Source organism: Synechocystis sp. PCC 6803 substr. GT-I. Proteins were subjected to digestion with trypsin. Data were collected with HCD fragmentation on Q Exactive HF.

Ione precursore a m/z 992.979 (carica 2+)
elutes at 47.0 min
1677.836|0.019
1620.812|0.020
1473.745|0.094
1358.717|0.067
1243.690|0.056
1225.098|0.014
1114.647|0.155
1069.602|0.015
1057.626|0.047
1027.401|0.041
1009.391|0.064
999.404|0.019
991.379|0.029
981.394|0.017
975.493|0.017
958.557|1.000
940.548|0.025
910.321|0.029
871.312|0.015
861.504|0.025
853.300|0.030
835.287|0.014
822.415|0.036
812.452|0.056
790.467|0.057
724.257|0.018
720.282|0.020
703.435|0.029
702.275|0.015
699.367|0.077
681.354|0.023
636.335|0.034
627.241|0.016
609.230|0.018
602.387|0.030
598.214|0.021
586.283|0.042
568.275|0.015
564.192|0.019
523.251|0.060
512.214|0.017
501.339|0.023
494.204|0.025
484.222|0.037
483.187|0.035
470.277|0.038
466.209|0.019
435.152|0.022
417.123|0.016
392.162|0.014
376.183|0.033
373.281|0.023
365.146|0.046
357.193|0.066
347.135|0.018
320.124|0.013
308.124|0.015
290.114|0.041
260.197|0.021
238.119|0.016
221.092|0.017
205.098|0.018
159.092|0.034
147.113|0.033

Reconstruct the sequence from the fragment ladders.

Given a precursor m/z of 992.979 and a charge of 2+, the neutral mass equals 1983.943 Da.

Take water plus a proton (19.018) as the start and read the y series from the C-terminus:
y1 147.113: +128.095 = K
y2 260.197: +113.084 = L/I
y3 373.281: +113.084 = L/I
y4 501.339: +128.058 = Q
y5 602.387: +101.048 = T
y6 703.435: +101.048 = T
y7 790.467: +87.032 = S
y8 861.504: +71.037 = A
y9 958.557: +97.053 = P
y10 1057.626: +99.069 = V
y11 1114.647: +57.021 = G
y12 1243.690: +129.043 = E
y13 1358.717: +115.027 = D
y14 1473.745: +115.028 = D
y15 1620.812: +147.067 = F
y16 1677.836: +57.024 = G
Last y ion to MH+: 307.11 = a gap (could be C(+57.02) + F, in either order)

b ions read from the N-terminal end; the starting point is a proton (1.007):
b ion 308.124: +307.117 = a gap (could be C(+57.02) + F, in either order)
b ion 365.146: +57.022 = G
b ion 512.214: +147.068 = F
b ion 627.241: +115.027 = D
b ion 871.312: +244.071 = a gap (could be D + E, or M(+15.99) + P, in either order)
b ion 1027.401: +156.089 = a gap (could be R, or G + V, in either order)

So far the sequence reads {307.117}GFDDEGVPASTTQLLK, with masses in place of the unread parts. Leu and Ile weigh the same, so both are written L.

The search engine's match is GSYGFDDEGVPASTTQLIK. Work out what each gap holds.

- GSY: calculated 307.117, observed 307.117
Peptide mass: 1983.943 Da (calculated).

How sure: 99%
Assignments:
147.113,y1
205.098,GF internal
221.092,YG internal
260.197,y2
290.114,b3-H2O
308.124,b3
320.124,GFD internal
347.135,b4-H2O
365.146,b4
373.281,y3
417.123,DDEG internal
435.152,GFDD internal
483.187,YGFD internal
484.222,a5
494.204,b5-H2O
501.339,y4
512.214,b5
586.283,PASTTQ internal
602.387,y5
609.230,b6-H2O
627.241,b6
703.435,y6
724.257,b7-H2O
790.467,y7
853.300,b8-H2O
861.504,y8
871.312,b8
910.321,b9-H2O
940.548,y9-H2O
958.557,y9
999.404,a10
1009.391,b10-H2O
1027.401,b10
1057.626,y10
1114.647,y11
1243.690,y12
1358.717,y13
1473.745,y14
1620.812,y15
1677.836,y16